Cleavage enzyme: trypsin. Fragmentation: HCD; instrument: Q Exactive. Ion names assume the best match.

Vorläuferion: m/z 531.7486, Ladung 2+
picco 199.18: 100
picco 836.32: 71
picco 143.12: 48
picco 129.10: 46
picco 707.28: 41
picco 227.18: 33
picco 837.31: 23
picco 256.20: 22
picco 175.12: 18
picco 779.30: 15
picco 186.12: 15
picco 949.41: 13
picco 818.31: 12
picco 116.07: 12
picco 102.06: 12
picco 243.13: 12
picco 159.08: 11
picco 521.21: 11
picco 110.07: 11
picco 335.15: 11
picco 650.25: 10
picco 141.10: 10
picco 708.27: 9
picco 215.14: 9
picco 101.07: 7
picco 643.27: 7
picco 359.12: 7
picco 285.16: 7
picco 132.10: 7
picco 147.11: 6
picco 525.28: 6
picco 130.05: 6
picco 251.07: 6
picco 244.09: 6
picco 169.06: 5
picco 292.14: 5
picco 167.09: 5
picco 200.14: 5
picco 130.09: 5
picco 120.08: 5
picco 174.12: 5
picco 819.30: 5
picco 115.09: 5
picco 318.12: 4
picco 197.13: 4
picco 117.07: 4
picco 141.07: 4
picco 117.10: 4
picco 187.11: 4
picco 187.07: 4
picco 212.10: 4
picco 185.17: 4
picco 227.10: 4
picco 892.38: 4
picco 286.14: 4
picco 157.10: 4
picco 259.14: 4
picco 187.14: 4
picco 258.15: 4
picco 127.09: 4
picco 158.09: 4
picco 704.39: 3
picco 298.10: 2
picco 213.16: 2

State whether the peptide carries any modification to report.
Yep: carbamidomethylation on E6 and carbamidomethylation on C7.

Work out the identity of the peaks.
y1 +R at 175.12 | y2 +C[Carbamidomethyl] at 335.15 | y3 +E[Carbamidomethyl] at 521.21 | y4 +E at 650.25 | y5 +G at 707.28 | y6 +E at 836.32 | y7 +L at 949.41 | b2 +LL at 227.18 | y1-NH3 at 158.09 | y2-NH3 at 318.12 | y6-H2O at 818.31 | y6-NH3 at 819.30 | a2 at 199.18 | EG-CO internal at 159.08 | EG-H2O internal at 169.06 | EG internal at 187.07 | LE-CO internal at 215.14 | LE internal at 243.13 | E immonium at 102.06

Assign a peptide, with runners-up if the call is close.
  LLEGEE[Carbamidomethyl]C[Carbamidomethyl]R (fairly high)